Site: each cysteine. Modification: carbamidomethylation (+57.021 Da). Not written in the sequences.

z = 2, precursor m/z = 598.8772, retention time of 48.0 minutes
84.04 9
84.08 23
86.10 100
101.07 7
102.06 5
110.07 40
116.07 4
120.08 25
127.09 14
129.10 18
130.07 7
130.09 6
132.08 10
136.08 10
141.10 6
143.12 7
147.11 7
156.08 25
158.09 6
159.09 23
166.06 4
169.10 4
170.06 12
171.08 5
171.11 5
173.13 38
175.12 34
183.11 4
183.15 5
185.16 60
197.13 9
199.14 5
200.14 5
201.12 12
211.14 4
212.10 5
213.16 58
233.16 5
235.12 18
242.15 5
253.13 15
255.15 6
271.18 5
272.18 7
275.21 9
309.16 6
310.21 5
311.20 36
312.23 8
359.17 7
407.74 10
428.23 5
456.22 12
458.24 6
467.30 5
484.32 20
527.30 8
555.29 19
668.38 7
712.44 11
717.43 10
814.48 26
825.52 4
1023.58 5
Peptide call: LVVAPPNFVIK
Confidence in the match: 90%
Order taken from the database: L1-V2, P6-I10
Assignments: 147.11 (y1), 717.43 (y6), 814.48 (y7), 407.74 (y7++), 213.16 (b2), 312.23 (b3), 129.10 (y1-H2O), 130.09 (y1-NH3), 185.16 (a2), 309.16 (int PPN), 359.17 (int PNF), 456.22 (int PPNF), 458.24 (int PNFV), 555.29 (int PPNFV), 668.38 (int PPNFVI), 84.08 (immonium K-NH3), 86.10 (immonium L/I), 120.08 (immonium F)

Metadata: Proteins were cut into peptides with trypsin. Frag. method: HCD.